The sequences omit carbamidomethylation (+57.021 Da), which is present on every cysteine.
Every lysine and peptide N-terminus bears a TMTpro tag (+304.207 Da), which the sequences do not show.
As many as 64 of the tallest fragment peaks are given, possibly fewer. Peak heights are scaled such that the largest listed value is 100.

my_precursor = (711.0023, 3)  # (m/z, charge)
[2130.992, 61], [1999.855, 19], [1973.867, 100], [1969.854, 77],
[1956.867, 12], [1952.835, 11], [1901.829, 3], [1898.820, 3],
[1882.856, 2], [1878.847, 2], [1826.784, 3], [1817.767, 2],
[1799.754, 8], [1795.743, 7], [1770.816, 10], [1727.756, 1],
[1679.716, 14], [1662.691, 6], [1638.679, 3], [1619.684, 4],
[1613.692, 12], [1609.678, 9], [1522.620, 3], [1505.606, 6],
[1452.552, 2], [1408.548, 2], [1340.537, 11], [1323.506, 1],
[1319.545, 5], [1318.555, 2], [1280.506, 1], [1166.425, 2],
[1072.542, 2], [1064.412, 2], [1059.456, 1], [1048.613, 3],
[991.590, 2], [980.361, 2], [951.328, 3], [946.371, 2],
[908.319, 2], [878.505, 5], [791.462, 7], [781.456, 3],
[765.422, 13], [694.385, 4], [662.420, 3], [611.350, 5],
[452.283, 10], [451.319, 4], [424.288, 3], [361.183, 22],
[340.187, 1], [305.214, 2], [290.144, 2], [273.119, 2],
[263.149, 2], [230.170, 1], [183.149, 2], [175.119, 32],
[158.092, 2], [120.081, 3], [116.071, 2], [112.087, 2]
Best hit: FPLEMQIYCFDADR + a sodium ion in place of a proton (+21.982 Da) (site open) (confidence 90%)
Species: Rattus norvegicus
Interpreted peaks: 2130.992 parent; 175.119 y1; 361.183 y3; 1679.716 y13; 1956.867 b13; 1770.816 b11; 452.283 b1; 1662.691 y13-NH3; 120.081 imm. F; 662.420 b3; 424.288 a1; 1318.555 y10; 158.092 y1-NH3; 305.214 cleaved tag; 290.144 y2; 946.371 y7; 1452.552 y11-NH3; 112.087 imm. R-NH3; 1072.542 b6; 273.119 y2-NH3; 1059.456 y8

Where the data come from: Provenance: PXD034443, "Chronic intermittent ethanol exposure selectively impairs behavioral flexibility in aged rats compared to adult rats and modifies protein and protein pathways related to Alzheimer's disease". The biological source of the sample is Rattus norvegicus. Recorded for this sample: material: hippocampus; time: aged (70 weeks old at start); tmt mix: ethanol gavage and water gavage rats; fraction: 6. Proteolysis: trypsin. The peptides were measured on Q Exactive HF.